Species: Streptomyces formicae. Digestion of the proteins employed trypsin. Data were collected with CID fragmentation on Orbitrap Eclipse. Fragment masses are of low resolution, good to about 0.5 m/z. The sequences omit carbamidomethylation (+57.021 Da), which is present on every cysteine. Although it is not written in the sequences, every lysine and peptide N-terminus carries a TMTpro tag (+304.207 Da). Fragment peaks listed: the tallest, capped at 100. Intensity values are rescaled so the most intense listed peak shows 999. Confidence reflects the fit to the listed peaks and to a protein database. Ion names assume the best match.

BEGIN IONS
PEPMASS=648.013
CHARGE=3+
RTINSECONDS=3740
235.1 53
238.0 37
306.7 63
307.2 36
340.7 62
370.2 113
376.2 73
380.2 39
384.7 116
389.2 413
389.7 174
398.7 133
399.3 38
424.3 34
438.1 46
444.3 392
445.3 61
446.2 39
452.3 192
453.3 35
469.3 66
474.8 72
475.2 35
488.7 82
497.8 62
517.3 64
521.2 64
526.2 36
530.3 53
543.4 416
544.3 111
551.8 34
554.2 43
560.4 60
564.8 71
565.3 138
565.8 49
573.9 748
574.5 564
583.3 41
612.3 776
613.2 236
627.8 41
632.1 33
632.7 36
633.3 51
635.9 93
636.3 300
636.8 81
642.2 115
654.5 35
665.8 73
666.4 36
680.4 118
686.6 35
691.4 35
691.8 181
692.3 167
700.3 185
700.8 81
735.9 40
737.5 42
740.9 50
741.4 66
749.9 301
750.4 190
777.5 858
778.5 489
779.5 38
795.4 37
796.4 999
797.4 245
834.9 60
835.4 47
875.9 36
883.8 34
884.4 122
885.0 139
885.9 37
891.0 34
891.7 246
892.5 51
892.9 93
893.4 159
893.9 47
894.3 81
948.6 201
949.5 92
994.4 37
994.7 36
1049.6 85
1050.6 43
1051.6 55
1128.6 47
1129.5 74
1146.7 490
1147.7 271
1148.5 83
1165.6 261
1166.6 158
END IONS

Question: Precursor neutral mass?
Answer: The neutral mass is 1941.017 Da, from (m/z − 1.00728) × 3.

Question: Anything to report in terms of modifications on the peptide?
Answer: Modifications to report: none.

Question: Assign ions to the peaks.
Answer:
370.2 → y3-NH3
389.2 → y7 2+
398.7 → b4 2+
424.3 → a1
444.3 → y4
445.3 → y4 iso1
452.3 → b1
453.3 → b1 iso1
474.8 → y9 2+
543.4 → y5
544.3 → y5 iso1
573.9 → y11 2+
583.3 → b8 2+
612.3 → b2
613.2 → b2 iso1
642.2 → precursor-H2O 3+
680.4 → y6
700.3 → b10 2+
749.9 → b11 2+
777.5 → y7
796.4 → b4
797.4 → b4 iso1
834.9 → b13 2+
884.4 → b14 2+
891.7 → y8
893.4 → b5
948.6 → y9
949.5 → y9 iso1
1049.6 → y10
1050.6 → y10 iso1
1051.6 → b7
1146.7 → y11
1147.7 → y11 iso1
1165.6 → b8
1166.6 → b8 iso1

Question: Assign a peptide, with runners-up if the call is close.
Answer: FCPSPTGNPHVGLVR (0.99)

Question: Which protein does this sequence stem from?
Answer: Glutamate--tRNA ligase (gltX, A0ABY3WJG5), residues 11 to 25.

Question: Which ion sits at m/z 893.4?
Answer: Ion: b5. m/z: 893.4. Corresponds to the first 5 residues (FCPSP), charge 1+.

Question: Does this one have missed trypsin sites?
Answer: The peptide contains none.

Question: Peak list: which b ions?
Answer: b1, b2, b4, b5, b7, b8, b10, b11, b13 and b14.